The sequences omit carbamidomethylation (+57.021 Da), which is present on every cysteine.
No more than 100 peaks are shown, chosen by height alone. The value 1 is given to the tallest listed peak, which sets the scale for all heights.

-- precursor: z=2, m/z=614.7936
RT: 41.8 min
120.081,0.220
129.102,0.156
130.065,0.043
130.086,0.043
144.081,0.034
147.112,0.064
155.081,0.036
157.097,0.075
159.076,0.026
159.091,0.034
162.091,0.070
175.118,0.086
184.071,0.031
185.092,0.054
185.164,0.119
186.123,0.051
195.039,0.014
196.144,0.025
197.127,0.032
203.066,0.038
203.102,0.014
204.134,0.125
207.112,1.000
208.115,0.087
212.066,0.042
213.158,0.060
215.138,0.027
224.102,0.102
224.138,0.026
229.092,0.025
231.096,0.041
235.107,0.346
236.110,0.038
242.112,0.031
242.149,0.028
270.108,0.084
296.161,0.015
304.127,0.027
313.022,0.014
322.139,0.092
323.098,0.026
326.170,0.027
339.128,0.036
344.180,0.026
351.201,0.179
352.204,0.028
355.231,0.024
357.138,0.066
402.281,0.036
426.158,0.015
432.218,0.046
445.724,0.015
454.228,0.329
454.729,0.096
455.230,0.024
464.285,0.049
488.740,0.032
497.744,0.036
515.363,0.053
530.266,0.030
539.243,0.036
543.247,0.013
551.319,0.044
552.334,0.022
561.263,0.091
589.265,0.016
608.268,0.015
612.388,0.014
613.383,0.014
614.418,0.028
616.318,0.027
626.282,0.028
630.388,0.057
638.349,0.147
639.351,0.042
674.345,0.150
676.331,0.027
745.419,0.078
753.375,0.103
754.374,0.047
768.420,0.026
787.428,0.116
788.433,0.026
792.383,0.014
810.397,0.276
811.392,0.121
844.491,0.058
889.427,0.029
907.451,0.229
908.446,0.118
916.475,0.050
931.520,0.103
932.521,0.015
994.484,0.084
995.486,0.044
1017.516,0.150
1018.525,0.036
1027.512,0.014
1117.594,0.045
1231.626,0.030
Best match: SFSPGN[Deamidated]SSLFGK (0.99)
Calculated monoisotopic mass: 1227.5772 Da | Precursor error: -3.7 ppm | Backbone bonds with an ion: 10 of 11 | Neutral mass: 1227.573 Da | Order not shown by the fragments: S1-F2
Marked peaks: 120.081 Imm-F | 129.102 y1-18 | 130.086 y1-17 | 147.112 y1 | 155.081 int. PG | 157.097 int. SP-28 | 185.092 int. SP | 186.123 y2-18 | 203.066 int. N[Deamidated]S | 204.134 y2 | 207.112 a2 | 208.115 a2 iso1 | 224.102 int. SPG-18 | 235.107 b2 | 236.110 b2 iso1 | 242.112 int. SPG | 270.108 int. PGN[Deamidated] | 304.127 b3-18 | 322.139 b3 | 351.201 y3 | 352.204 y3 iso1 | 357.138 int. SPGN[Deamidated] | 454.228 y9^2 | 454.729 y9^2 iso1 | 455.230 y9^2 iso2 | 464.285 y4 | 488.740 y10-18^2 | 497.744 y10^2 | 551.319 y5 | 638.349 y6 | 639.351 y6 iso1 | 753.375 y7 | 754.374 y7 iso1 | 792.383 y8-18 | 810.397 y8 | 907.451 y9 | 994.484 y10 | 995.486 y10 iso1

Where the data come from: Sample: Homo sapiens. Acquired with HCD fragmentation.